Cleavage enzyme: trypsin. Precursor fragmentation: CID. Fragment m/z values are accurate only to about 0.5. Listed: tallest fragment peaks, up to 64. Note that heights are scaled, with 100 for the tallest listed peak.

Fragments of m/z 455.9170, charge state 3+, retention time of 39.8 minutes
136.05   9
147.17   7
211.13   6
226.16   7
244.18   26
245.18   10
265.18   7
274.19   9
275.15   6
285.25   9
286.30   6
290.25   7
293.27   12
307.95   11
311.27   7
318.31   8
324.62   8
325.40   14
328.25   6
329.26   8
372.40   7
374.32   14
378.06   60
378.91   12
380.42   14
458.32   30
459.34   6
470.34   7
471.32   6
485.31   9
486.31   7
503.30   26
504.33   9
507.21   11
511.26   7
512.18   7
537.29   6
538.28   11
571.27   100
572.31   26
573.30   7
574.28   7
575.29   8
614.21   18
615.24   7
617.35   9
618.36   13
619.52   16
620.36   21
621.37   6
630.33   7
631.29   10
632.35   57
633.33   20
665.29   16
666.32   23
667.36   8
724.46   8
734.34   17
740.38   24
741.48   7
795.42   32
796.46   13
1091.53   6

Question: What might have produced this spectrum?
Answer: RATEIYEEVKK
Estimated probability: 99%

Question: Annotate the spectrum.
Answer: 136.05: imm. Y; 147.17: y1+; 211.13: b2-NH3+; 329.26: b3+; 374.32: y3+; 380.42: y9+++; 458.32: b4+; 459.34: b4+ isotope; 485.31: y4-H2O+; 503.30: y4+; 504.33: y4+ isotope; 537.29: b9-H2O++; 571.27: b5+; 572.31: b5+ isotope; 632.35: y5+; 633.33: y5+ isotope; 734.34: b6+; 795.42: y6+; 796.46: y6+ isotope; 1091.53: b9+

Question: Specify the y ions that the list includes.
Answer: y1, y3, y4, y5, y6 and y9.

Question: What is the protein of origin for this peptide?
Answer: peptidylprolyl isomerase (B9G79_00065, A0A1Z3N3N2, Bdellovibrio bacteriovorus), residues 147 to 157.